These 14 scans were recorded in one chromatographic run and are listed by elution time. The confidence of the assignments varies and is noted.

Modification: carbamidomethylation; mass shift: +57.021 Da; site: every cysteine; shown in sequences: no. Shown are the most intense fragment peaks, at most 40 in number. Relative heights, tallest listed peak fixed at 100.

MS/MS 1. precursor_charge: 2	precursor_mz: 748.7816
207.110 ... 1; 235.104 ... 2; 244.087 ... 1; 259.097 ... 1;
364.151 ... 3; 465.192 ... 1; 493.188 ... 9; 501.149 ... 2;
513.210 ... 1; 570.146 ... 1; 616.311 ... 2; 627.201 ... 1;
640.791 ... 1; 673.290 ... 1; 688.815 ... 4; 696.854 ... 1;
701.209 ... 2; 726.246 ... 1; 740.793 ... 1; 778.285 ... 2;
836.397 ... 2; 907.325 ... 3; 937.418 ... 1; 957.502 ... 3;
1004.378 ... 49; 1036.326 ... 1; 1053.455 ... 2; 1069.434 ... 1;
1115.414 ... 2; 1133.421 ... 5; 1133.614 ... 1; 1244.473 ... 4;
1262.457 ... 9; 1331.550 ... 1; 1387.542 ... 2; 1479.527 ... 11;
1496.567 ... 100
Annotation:
a2	207.110
b2	235.104
b3	364.151
b4	493.188
y6	778.285
y7	907.325
y8	1004.378
y9-18	1115.414
y9	1133.421
y10-18	1244.473
y10	1262.457
precursor	1496.567
First choice: SFEEPEDEDDER
Est. probability: 90%
PTMs: none
Chemical formula: C60H85N15O30
Cleavages seen: 5 of 11
Organism: Periconia digitata
Measured neutral mass: 1495.549 Da

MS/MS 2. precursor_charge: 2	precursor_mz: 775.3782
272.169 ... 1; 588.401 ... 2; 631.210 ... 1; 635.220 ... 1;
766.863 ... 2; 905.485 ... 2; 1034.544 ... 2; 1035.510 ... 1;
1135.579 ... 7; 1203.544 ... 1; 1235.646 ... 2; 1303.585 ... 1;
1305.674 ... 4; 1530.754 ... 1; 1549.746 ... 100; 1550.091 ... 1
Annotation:
y5	588.401
precursor-17^2	766.863
y8	905.485
y9	1034.544
y10	1135.579
b11	1203.544
y12	1305.674
precursor	1549.746
First choice: DEAVTESDDKLVTK
Est. probability: 90%
PTMs: none
Chemical formula: C64H108N16O28
Cleavages seen: 6 of 13
Organism: Periconia digitata
Measured neutral mass: 1548.742 Da

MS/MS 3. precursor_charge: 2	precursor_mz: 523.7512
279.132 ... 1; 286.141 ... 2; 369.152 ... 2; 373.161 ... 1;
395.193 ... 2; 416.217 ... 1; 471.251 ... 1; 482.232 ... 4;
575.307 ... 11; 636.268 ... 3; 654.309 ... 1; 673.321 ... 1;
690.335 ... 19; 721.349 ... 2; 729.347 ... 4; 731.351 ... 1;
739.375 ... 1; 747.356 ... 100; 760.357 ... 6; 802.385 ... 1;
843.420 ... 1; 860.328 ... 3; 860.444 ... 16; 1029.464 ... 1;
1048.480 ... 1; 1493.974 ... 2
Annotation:
internal-IGD	286.141
y4-17	471.251
y5	575.307
y6-17	673.321
y6	690.335
y7-18	729.347
y7	747.356
y8-17	843.420
y8	860.444
First choice: DAIGDSALER
Est. probability: 90%
PTMs: none
Chemical formula: C42H71N13O18
Cleavages seen: 4 of 9
Organism: Periconia digitata
Measured neutral mass: 1045.488 Da

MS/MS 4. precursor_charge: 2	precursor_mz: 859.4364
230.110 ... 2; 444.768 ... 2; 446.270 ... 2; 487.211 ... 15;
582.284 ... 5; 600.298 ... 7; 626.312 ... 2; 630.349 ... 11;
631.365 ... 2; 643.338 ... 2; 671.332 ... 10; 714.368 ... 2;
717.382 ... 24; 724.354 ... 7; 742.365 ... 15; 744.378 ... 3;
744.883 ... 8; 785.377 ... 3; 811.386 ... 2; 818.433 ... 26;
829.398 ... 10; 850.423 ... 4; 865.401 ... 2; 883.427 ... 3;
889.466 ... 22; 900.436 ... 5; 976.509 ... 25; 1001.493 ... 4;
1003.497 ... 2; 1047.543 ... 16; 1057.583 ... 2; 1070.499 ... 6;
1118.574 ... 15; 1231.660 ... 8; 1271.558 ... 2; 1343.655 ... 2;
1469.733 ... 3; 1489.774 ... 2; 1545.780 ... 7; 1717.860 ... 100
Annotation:
b2	230.110
y4	446.270
b4	487.211
b5-18	582.284
b5	600.298
y6	630.349
a6	643.338
b6	671.332
y7	717.382
b7-18	724.354
b7	742.365
y15^2	744.883
b8-18	811.386
y8	818.433
b8	829.398
precursor-18^2	850.423
b9-17	883.427
y9	889.466
b9	900.436
y10	976.509
b10	1001.493
y11	1047.543
b11-18	1070.499
y12	1118.574
y13	1231.660
b14	1343.655
precursor	1717.860
First choice: TQQELAASATSPSALSR
Est. probability: 99%
PTMs: none
Chemical formula: C70H120N22O28
Cleavages seen: 11 of 16
Organism: Periconia digitata
Measured neutral mass: 1716.858 Da

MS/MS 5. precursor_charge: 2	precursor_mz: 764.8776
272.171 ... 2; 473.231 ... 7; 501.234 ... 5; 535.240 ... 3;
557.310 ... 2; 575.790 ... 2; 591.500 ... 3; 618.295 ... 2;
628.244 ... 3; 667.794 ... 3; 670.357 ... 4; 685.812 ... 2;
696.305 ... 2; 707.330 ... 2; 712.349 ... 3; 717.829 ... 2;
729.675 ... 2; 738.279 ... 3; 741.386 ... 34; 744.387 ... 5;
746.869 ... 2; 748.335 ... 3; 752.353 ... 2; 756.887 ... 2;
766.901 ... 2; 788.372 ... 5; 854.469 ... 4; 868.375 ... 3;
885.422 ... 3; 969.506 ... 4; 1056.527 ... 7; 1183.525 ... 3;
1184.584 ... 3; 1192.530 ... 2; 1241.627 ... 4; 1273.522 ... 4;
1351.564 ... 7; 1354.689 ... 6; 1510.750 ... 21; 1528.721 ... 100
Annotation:
y2	272.171
b5	473.231
y5	557.310
y14-18^2	712.349
y7	741.386
b8	788.372
y8	854.469
b9	885.422
y9	969.506
y10	1056.527
y11	1184.584
y12	1241.627
y13	1354.689
First choice: SSIGQSDLPSPTSPR
Est. probability: 99%
PTMs: none
Chemical formula: C63H105N19O25
Cleavages seen: 10 of 14
Organism: Periconia digitata
Measured neutral mass: 1527.741 Da

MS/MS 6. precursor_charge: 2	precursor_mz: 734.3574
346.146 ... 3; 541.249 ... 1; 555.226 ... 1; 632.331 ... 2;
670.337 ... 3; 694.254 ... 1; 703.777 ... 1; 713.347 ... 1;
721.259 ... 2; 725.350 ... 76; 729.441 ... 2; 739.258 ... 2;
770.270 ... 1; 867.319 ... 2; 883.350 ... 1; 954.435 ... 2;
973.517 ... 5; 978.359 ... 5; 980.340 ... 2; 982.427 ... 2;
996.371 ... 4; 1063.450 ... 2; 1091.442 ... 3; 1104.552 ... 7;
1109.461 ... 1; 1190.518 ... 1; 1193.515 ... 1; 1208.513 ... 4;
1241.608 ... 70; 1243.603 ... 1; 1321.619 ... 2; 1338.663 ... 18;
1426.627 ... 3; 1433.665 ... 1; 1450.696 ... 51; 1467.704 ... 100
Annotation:
b3-18	346.146
b9^2	555.226
b6-18	721.259
precursor-18^2	725.350
y6	729.441
b6	739.258
b7	867.319
y8	973.517
b8-18	978.359
b8	996.371
b9-18	1091.442
y9	1104.552
b9	1109.461
b10-18	1190.518
b10	1208.513
y10	1241.608
b11	1321.619
y11	1338.663
precursor	1467.704
First choice: EPHMDEQELVLK
Est. probability: 99%
PTMs: none
Chemical formula: C63H102N16O22S
Cleavages seen: 10 of 11
Organism: Periconia digitata
Measured neutral mass: 1466.700 Da

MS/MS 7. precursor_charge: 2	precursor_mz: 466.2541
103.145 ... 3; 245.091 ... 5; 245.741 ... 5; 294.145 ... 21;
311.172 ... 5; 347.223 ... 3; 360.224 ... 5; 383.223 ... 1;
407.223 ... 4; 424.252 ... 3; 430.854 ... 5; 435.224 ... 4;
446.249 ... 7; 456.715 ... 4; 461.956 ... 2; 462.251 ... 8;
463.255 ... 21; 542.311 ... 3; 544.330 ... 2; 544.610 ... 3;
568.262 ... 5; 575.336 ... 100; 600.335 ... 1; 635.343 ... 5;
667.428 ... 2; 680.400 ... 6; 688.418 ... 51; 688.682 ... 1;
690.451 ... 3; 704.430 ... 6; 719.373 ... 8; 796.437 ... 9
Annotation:
y3	347.223
y4	462.251
b5-17	568.262
y5	575.336
y6	688.418
First choice: ENILDLSK
Est. probability: 95%
PTMs: none
Chemical formula: C40H70N10O15
Cleavages seen: 4 of 7
Organism: Periconia digitata
Measured neutral mass: 930.494 Da

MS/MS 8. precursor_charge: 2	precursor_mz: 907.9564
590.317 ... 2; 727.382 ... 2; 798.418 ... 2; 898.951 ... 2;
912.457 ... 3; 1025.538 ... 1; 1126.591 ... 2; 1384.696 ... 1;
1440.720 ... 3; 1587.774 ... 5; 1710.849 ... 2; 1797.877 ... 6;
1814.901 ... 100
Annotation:
y6	590.317
y7	727.382
y8	798.418
precursor-18^2	898.951
y9	912.457
y10	1025.538
y11	1126.591
y15	1440.720
y16	1587.774
precursor	1814.901
First choice: NLFGGAETLNAHGSLGTR
Est. probability: 90%
PTMs: none
Chemical formula: C77H123N25O26
Cleavages seen: 8 of 17
Organism: Periconia digitata
Measured neutral mass: 1813.898 Da

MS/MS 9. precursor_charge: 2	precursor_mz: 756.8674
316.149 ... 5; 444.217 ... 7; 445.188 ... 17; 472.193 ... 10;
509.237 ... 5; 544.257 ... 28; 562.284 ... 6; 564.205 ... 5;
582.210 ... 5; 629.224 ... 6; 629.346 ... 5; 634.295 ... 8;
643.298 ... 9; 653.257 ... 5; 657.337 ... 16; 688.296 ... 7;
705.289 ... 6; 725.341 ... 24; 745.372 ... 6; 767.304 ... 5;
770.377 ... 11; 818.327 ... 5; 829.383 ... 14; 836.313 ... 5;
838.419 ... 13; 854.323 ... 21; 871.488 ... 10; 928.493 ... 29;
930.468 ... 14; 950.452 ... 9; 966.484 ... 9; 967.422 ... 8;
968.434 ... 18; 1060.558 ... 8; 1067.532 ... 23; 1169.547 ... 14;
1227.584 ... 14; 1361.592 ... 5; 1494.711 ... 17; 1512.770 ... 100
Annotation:
y4-17	444.217
y5	562.284
y11-18^2	634.295
y11^2	643.298
y6	725.341
b8-18	770.377
y7	838.419
y8	966.484
y9	1067.532
First choice: GGLSMTQLYTENAK
Est. probability: 90%
PTMs: none
Chemical formula: C64H105N17O23S
Cleavages seen: 6 of 13
Organism: Periconia digitata
Measured neutral mass: 1511.720 Da

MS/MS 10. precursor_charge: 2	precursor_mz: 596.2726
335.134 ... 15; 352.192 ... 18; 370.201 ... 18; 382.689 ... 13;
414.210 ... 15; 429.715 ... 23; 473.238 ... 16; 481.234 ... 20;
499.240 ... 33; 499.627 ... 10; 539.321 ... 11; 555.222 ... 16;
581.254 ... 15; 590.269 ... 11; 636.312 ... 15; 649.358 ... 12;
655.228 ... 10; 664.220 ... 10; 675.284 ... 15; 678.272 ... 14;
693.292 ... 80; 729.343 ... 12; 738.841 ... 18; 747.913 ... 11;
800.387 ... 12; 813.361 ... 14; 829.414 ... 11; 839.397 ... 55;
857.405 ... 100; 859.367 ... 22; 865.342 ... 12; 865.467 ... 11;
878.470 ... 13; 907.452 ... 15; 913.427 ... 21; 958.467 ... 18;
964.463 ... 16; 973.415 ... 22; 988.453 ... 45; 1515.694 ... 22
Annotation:
y3	335.134
b4-18	352.192
b4	370.201
b5-18	481.234
b5	499.240
y7	693.292
b8	800.387
a9	829.414
b9-18	839.397
b9	857.405
b10	988.453
First choice: QAGIEPGFGMQG
Est. probability: 90%
PTMs: none
Chemical formula: C51H78N14O17S
Cleavages seen: 5 of 11
Organism: Periconia digitata
Measured neutral mass: 1190.531 Da

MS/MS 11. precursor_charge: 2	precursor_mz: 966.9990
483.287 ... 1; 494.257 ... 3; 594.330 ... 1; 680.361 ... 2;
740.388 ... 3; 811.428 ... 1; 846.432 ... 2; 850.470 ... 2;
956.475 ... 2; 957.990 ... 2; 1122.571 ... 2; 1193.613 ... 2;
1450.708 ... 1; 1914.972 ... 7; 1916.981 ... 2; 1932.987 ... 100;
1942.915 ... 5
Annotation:
b5	483.287
y4	494.257
b6-17	594.330
y6	680.361
b7	740.388
b8	811.428
y17^2	846.432
y8	850.470
precursor-18^2	957.990
y11	1122.571
y12	1193.613
y14	1450.708
precursor	1932.987
First choice: QLVAAQEAGSQGLSVAFEK
Est. probability: 90%
PTMs: none
Chemical formula: C84H137N23O29
Cleavages seen: 7 of 18
Organism: Periconia digitata
Measured neutral mass: 1931.983 Da

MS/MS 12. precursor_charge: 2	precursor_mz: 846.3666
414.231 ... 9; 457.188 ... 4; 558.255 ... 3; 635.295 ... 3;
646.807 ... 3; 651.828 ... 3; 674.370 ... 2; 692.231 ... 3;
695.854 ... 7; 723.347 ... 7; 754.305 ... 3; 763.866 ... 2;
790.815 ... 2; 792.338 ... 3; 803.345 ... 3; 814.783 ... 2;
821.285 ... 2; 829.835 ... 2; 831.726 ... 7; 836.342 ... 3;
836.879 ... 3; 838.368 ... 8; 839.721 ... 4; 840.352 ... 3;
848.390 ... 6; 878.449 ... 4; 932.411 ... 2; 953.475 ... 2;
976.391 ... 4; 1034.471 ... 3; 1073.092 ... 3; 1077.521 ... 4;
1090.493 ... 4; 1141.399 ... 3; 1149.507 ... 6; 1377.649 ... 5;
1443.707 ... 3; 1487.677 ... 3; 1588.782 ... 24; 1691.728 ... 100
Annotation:
y8	1034.471
y9	1149.507
y13-18	1487.677
First choice: GEGADIDEEISDWQK
Est. probability: 60%
Measured neutral mass: 1690.719 Da

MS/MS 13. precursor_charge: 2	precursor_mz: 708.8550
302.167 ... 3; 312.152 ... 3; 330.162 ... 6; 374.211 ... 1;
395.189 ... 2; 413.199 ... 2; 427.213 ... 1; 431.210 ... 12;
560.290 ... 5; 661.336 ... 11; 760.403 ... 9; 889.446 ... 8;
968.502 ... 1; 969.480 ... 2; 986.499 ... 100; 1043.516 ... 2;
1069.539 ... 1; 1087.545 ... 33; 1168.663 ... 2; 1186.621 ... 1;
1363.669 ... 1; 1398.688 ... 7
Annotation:
a3	302.167
b3-18	312.152
b3	330.162
y3	374.211
b4-18	413.199
internal-VTPE	427.213
b4	431.210
y4	560.290
y5	661.336
y6	760.403
y7	889.446
y8-17	969.480
y8	986.499
y9-18	1069.539
y9	1087.545
y10	1186.621
First choice: [Acetyl]-STVTPEVTWAQR
Est. probability: 99%
PTMs: acetylation on the N-terminus
Chemical formula: C62H97N17O21
Cleavages seen: 8 of 11
Organism: Periconia digitata
Measured neutral mass: 1415.695 Da

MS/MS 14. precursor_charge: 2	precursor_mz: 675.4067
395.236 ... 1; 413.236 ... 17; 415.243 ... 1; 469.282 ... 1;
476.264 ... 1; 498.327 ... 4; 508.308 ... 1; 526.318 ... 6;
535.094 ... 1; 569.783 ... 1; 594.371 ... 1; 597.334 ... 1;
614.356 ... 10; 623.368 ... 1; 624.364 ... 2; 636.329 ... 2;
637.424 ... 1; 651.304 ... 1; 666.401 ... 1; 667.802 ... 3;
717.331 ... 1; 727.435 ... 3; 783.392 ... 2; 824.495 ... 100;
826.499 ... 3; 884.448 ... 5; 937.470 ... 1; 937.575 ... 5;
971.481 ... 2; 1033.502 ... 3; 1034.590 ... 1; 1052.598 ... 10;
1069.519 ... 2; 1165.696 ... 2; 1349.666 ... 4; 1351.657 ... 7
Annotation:
b4	413.236
a5	498.327
b5-18	508.308
b5	526.318
y6-17	597.334
y6	614.356
b6	623.368
precursor-18^2	666.401
y7	727.435
y8	824.495
y9	937.575
y10-18	1034.590
y10	1052.598
First choice: AILDIPIPASALR
Est. probability: 99%
PTMs: none
Chemical formula: C62H108N16O17
Cleavages seen: 5 of 12
Organism: Periconia digitata
Measured neutral mass: 1348.799 Da

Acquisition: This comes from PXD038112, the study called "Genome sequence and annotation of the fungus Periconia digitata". The specimen is from Periconia digitata. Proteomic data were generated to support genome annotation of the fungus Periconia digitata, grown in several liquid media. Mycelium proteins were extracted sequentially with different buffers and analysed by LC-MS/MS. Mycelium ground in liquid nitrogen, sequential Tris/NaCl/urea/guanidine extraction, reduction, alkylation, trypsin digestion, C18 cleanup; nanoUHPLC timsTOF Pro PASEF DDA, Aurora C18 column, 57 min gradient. Conditions of this sample: strain: Y3 (CNCM I-4278); material: mycelium. The peptides result from digestion with trypsin. Measured on timsTOF Pro.